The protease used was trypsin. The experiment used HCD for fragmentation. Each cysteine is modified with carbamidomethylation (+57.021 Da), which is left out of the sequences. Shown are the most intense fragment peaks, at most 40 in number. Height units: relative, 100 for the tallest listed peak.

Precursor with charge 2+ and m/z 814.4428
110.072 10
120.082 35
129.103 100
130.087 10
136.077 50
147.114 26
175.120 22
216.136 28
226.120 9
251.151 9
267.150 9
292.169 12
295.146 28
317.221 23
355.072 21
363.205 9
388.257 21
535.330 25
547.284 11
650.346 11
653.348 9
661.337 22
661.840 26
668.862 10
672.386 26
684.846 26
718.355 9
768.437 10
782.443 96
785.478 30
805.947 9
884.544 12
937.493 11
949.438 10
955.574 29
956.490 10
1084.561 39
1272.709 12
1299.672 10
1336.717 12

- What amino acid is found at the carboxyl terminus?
  K = lysine.

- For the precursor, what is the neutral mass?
  Subtract 1.00728 from the m/z and multiply the result by 2: 1626.871 Da.

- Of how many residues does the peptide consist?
  14 residues in total.

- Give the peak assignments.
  {"129.103": "y1-H2O", "782.443": "precursor-CH4SO 2+", "136.077": "imm(Y)", "120.082": "imm(F)", "785.478": "y7", "955.574": "y9", "147.114": "y1", "684.846": "b12 2+", "672.386": "y6", "535.330": "y5", "317.221": "y3", "388.257": "y4", "884.544": "y8", "292.169": "b2", "1336.717": "y12", "547.284": "b9 2+", "768.437": "y7-NH3", "956.490": "b8", "110.072": "imm(H)", "668.862": "y12 2+", "130.087": "y1-NH3", "251.151": "IH internal"}

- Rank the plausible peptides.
  KYSFM(+15.99)AVIHFAGLK (confidence 99%)